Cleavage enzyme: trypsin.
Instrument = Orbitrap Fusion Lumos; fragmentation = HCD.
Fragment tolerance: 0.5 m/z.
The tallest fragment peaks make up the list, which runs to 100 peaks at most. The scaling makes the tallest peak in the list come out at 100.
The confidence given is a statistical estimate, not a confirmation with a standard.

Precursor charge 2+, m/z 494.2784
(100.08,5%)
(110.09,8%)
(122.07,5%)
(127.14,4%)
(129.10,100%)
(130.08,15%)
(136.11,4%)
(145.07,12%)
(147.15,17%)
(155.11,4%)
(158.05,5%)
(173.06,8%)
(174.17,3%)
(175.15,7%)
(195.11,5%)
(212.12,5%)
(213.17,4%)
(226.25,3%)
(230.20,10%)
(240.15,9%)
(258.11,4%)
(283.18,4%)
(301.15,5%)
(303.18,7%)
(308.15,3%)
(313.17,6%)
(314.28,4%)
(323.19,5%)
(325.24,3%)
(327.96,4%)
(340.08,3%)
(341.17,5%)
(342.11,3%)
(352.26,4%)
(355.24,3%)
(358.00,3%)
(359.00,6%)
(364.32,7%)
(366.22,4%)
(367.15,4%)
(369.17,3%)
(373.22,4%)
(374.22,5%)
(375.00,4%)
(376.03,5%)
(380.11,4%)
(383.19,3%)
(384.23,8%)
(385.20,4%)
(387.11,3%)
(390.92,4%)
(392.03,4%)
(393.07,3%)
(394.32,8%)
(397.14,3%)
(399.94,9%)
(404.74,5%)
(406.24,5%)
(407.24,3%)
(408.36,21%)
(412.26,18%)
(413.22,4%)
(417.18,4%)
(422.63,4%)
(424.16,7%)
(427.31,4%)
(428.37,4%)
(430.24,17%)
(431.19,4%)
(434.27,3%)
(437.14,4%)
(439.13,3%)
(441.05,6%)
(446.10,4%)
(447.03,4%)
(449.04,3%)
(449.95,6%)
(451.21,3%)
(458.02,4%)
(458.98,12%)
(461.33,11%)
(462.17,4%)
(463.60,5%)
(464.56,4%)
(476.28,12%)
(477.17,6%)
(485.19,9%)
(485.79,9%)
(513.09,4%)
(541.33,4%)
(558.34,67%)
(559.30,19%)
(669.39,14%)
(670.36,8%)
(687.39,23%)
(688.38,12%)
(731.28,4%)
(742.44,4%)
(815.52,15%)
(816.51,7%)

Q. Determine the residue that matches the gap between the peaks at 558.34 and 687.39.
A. The separation is 129.05, consistent with glutamate (E) at residue mass 129.04.

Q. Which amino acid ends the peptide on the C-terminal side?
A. Lysine (K).

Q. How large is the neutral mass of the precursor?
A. A neutral mass of 986.542 Da follows from (m/z − 1.00728) × 2.

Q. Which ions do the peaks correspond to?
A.
y1-H2O 129.10
a2 145.07
y1 147.15
b2-H2O 155.11
b2 173.06
b3-H2O 283.18
b3 301.15
y3 303.18
y4 374.22
y8++ 408.36
b4-H2O 412.26
b4 430.24
b4 iso1 431.19
y9++ 458.98
y5 461.33
y5 iso1 462.17
precursor-H2O++ 485.19
y6-NH3 541.33
y6 558.34
y6 iso1 559.30
y7-H2O 669.39
y7 687.39
y7 iso1 688.38
b8 742.44
y8 815.52
y8 iso1 816.51

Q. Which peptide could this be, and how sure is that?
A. ATKEPSAGVK [secure, 99%]